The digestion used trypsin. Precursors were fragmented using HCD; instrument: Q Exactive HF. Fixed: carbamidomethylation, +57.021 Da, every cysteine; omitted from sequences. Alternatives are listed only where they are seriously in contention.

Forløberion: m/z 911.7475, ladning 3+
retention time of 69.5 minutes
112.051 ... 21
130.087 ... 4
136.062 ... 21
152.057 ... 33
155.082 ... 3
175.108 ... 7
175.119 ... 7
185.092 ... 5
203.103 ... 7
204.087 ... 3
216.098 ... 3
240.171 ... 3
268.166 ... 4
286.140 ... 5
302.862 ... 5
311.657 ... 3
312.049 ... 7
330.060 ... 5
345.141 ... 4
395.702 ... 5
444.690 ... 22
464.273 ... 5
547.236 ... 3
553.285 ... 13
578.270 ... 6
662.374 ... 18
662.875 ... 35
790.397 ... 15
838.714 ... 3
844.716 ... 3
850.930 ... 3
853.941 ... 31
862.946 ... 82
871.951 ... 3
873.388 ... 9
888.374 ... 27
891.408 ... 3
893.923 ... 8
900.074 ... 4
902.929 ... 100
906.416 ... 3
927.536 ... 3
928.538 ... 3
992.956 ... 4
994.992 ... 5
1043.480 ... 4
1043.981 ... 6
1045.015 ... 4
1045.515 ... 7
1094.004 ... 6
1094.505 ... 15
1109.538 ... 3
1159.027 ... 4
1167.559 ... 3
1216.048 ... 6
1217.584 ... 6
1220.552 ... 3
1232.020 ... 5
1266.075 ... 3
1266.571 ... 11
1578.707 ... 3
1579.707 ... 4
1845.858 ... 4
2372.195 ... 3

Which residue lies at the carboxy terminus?
The residue is arginine (R).

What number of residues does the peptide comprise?
25 amino acid residues.

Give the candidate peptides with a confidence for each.
TTTNETTWERPSSSPGIPAS[+79.9663]PGSHR [confident, 99%]

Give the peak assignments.
175.108 a2, 175.119 y1, 185.092 b2-H2O, 203.103 b2, 268.166 int PGI, 286.140 b3-H2O, 311.657 y6-H3PO4(2+), 345.141 int TNE, 395.702 y8-H3PO4(2+), 444.690 y8(2+), 547.236 b5, 553.285 y5, 578.270 y11(2+), 790.397 y8-H3PO4, 850.930 y17-H3PO4(2+), 888.374 y8, 891.408 y17-NH3(2+), 992.956 y18(2+), 1043.480 y19(2+), 1043.981 y19(2+) M+1, 1045.015 y20-H3PO4(2+), 1045.515 y20-H3PO4(2+) M+1, 1094.004 y20(2+), 1094.505 y20(2+) M+1, 1109.538 y21-H3PO4(2+), 1220.552 b10, 1266.075 y23(2+), 1578.707 b14, 1579.707 b14 M+1, 1845.858 b17